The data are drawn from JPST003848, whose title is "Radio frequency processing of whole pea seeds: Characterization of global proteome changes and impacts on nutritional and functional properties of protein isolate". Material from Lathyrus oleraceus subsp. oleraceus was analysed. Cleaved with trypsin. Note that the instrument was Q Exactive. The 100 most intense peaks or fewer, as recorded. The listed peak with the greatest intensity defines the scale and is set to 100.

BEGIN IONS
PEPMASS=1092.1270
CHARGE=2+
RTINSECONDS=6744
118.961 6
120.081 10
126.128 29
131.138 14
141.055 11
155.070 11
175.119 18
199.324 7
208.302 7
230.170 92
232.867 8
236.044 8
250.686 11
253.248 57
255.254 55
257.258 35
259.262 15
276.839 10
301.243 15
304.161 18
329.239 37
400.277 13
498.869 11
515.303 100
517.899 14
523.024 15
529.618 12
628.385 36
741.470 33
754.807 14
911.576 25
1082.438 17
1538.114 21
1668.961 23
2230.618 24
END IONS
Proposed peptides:
* (+229.16)-VADILLGLLSEGLGLGEER, 90%
PTMs: a TMT 6/10/11-plex tag on the N-terminus | Calculated monoisotopic mass: 2182.2412 Da | Mass error: -0.8 ppm | Matched intensity: 54% | Backbone bonds with an ion: 8 of 18 | Protein match: Fe2OG dioxygenase domain-containing protein (KIW84_061262, A0A9D4W1Y6) | Position in protein: 188-206 | Species: Pisum sativum | Neutral mass: 2182.239 Da | Order not shown by the fragments: L6-G7, L8-E17
Fragment annotation: reporter at 126.13, reporter at 131.14, y1 at 175.12, intact tag at 230.17, a1 at 301.24, y2 at 304.16, b1 at 329.24, b2 at 400.28, b3 at 515.30, b4 at 628.39, b5 at 741.47, b7 at 911.58, y16 at 1668.96